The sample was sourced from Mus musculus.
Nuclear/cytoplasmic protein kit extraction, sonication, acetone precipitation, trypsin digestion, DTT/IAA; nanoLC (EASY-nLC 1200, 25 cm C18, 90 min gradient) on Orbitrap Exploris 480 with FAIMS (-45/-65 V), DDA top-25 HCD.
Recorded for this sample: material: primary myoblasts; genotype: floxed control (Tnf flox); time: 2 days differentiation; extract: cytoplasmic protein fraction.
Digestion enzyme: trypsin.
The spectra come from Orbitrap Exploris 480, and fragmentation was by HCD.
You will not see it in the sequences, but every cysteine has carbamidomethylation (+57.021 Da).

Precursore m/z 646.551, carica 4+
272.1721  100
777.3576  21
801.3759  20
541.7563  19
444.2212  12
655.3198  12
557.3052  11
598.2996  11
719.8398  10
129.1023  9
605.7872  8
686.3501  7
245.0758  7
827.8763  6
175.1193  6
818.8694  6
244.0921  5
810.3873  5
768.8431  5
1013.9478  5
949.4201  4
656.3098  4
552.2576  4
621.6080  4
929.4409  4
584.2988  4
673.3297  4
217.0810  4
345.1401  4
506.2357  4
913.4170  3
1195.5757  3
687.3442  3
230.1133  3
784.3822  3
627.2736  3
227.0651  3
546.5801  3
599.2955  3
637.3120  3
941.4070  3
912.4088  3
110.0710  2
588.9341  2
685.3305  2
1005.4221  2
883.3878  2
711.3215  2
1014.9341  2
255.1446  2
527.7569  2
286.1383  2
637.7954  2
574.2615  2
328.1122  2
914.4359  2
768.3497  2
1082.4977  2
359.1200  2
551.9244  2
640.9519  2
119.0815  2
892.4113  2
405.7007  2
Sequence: KDAQMVHSNALNEDTQDELGDPR - 99%
Modifications: none | Chemical formula: C104H167N33O42S | Cleavages seen: 16 of 22 | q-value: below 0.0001 | Protein: Alpha-2-macroglobulin receptor-associated protein (Lrpap1, P55302) | Location: 131-153 | Organism: Mus musculus
Ions assigned:
272.1721  100 [y2]
777.3576  21 [b14^2]
801.3759  20 [y7]
541.7563  19 [b10^2]
444.2212  12 [y4]
655.3198  12 [b12^2]
557.3052  11 [y5]
598.2996  11 [b11^2]
719.8398  10 [b13^2]
129.1023  9 [n/a]
605.7872  8 [n/a]
686.3501  7 [y6]
245.0758  7 [internal ED]
827.8763  6 [b15^2]
175.1193  6 [y1]
818.8694  6 [b15-H2O^2]
244.0921  5 [internal NE]
810.3873  5 [b7]
768.8431  5 [b14-NH3^2]
1013.9478  5 [b18^2]
949.4201  4 [b17^2]
656.3098  4 [b6-NH3]
552.2576  4 [b15^3]
621.6080  4 [n/a]
929.4409  4 [y8]
584.2988  4 [n/a]
673.3297  4 [b6]
217.0810  4 [internal DT]
345.1401  4 [internal DTQ]
506.2357  4 [b9^2]
913.4170  3 [n/a]
1195.5757  3 [b11]
687.3442  3 [n/a]
230.1133  3 [internal TQ]
784.3822  3 [n/a]
627.2736  3 [n/a]
227.0651  3 [internal ED-H2O]
546.5801  3 [n/a]
599.2955  3 [n/a]
637.3120  3 [n/a]
941.4070  3 [n/a]
912.4088  3 [y8-NH3]
110.0710  2 [Imm-H]
588.9341  2 [n/a]
685.3305  2 [n/a]
1005.4221  2 [b18-NH3^2]
883.3878  2 [b16-NH3^2]
711.3215  2 [b13-NH3^2]
1014.9341  2 [n/a]
255.1446  2 [y2-NH3]
527.7569  2 [n/a]
286.1383  2 [internal LGD]
637.7954  2 [n/a]
574.2615  2 [b5]
328.1122  2 [n/a]
914.4359  2 [n/a]
768.3497  2 [b14-H2O^2]
1082.4977  2 [b10]
359.1200  2 [internal NED]
551.9244  2 [n/a]
640.9519  2 [n/a]
119.0815  2 [n/a]
892.4113  2 [n/a]
405.7007  2 [b7^2]